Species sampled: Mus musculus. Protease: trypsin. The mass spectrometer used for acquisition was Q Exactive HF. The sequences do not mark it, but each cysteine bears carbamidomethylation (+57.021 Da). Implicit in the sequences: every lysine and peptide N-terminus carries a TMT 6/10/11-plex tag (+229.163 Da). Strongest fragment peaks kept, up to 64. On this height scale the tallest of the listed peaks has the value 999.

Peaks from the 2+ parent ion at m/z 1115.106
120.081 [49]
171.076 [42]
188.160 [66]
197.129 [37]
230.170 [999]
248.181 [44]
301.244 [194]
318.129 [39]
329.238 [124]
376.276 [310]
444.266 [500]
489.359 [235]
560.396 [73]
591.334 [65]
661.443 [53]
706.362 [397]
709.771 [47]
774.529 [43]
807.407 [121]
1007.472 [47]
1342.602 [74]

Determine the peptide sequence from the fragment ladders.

The precursor ion at m/z 1115.106 carries charge 2+, so its neutral mass is 2228.197 Da.

y ladder, read from the C-terminal end, beginning with water plus a proton (19.018):
y1 376.276: +357.258 = K(+229.16)
y2 489.359: +113.083 = L/I
y3 560.396: +71.037 = A
y4 661.443: +101.047 = T
y5 774.529: +113.086 = L/I
Gap from the last y ion to MH+: 1454.68 = a gap, left open

Take a proton (1.007) as the start and read the b series from the N-terminus:
b1 329.238: +328.231 = V with the terminal +229.16
b2 444.266: +115.028 = D
b3 591.334: +147.068 = F
b4 706.362: +115.028 = D
b5 807.407: +101.045 = T
b(n) 1342.602: +535.195 = a gap, left open

Between the cleavages of b 1342.602 and y 774.529, by the precursor mass: 113.08 = L/I

Sequence with mass gaps: VDFDT[gap 535.195]LLTALK. I and L are not distinguished.

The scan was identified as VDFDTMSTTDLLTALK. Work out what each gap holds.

The gap of 535.195 is MSTTD, calculated 535.195.
Calculated mass 2228.202 Da; observed 2228.197 Da.

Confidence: confident
Labelled peaks:
y1 +K 376.276
y2 +L 489.359
y3 +A 560.396
y4 +T 661.443
y5 +L 774.529
b1 +V 329.238
b2 +D 444.266
b3 +F 591.334
b4 +D 706.362
b5 +T 807.407
b10 1342.602
b7-H2O 1007.472
a1 301.244
int(TTD) 318.129
immonium F 120.081
intact tag 230.170